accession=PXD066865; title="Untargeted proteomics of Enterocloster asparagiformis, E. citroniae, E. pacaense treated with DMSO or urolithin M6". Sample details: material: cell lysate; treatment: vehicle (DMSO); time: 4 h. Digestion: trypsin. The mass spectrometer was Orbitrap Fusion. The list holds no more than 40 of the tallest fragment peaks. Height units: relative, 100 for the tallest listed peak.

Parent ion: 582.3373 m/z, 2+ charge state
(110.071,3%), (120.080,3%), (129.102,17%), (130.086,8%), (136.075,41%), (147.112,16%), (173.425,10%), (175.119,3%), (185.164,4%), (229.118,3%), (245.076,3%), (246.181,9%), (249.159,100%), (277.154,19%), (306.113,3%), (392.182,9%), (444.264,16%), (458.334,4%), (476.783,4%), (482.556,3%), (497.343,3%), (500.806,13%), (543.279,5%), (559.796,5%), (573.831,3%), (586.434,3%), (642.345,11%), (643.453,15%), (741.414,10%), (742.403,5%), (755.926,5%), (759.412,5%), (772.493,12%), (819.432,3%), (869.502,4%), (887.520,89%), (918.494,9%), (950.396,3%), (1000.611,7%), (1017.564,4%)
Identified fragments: y1 = 147.112, y2 = 246.181, y4 = 458.334, y5 = 586.434, y6 = 643.453, y7 = 772.493, y8 = 887.520, y8 2+ = 444.264, y9 = 1000.611, y9 2+ = 500.806, b2 = 277.154, b3 = 392.182, b7 = 819.432, b8 = 918.494, b9 = 1017.564, y1-H2O = 129.102, y1-NH3 = 130.086, y8-H2O = 869.502, a2 = 249.159, p-NH3 2+ = 573.831, int ID = 229.118, int DE = 245.076, imm. Y = 136.075
Putative IDs: {"YIDEGKLVVK": 0.99}
Modifications: none; Molecular formula: C54H90N12O16; Share of listed intensity explained: 83%; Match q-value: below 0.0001; Stretches of unproven order: none